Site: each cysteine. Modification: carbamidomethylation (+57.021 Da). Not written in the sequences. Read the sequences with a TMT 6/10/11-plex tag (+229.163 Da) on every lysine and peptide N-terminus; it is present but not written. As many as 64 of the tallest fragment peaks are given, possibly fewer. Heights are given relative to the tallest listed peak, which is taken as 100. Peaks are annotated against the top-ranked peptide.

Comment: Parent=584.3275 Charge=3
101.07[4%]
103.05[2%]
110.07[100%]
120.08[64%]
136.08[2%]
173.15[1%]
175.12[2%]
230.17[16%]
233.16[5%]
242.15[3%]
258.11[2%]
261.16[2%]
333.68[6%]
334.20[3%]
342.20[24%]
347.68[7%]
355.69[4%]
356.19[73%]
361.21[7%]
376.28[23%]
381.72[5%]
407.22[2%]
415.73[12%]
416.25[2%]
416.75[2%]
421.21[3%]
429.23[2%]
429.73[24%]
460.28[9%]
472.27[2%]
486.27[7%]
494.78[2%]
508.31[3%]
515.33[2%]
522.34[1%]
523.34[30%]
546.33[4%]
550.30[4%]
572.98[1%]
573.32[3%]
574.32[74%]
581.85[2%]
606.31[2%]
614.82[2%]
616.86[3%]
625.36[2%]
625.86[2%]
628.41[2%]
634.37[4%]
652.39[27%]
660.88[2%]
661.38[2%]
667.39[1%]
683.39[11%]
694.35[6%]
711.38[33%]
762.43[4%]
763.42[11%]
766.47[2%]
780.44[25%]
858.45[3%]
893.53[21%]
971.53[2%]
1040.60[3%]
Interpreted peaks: 101.07 [immonium Q], 110.07 [immonium H], 120.08 [immonium F], 230.17 [cleaved tag], 233.16 [internal FL-CO], 242.15 [internal LQ], 258.11 [internal QE], 261.16 [internal FL], 347.68 [b4-NH3++], 356.19 [b4++], 361.21 [b1+], 376.28 [y1+], 381.72 [y4-H2O++], 421.21 [b5-NH3++], 429.73 [b5++], 460.28 [b2+], 486.27 [b6++], 523.34 [y2+], 546.33 [a3+], 550.30 [b7++], 574.32 [b3+], 606.31 [b8-NH3++], 614.82 [b8++], 634.37 [y3-H2O+], 652.39 [y3+], 683.39 [a4+], 694.35 [b4-NH3+], 711.38 [b4+], 762.43 [y4-H2O+], 763.42 [y4-NH3+], 780.44 [y4+], 858.45 [b5+], 893.53 [y5+], 971.53 [b6+], 1040.60 [y6+]
Hits:
#1 MVNHFLQEFK | 0.99
Precursor error: -2.0 ppm | Explained intensity: 87% | Backbone bonds with an ion: 9 of 9 | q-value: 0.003 | From protein: Heat shock 70 kDa protein cognate 4 (HSP70, B5AMI7) | Order not shown by the fragments: none

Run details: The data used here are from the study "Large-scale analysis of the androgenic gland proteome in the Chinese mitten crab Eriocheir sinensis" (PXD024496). The material is from Eriocheir sinensis. Androgenic glands ground in liquid nitrogen, sonicated in lysis buffer, proteins digested; peptides likely fractionated and analysed by LC-MS/MS on a Q Exactive HF. Recorded for this sample: material: androgenic gland. The digesting enzyme was trypsin. MS instrument: Q Exactive HF | fragmentation: HCD.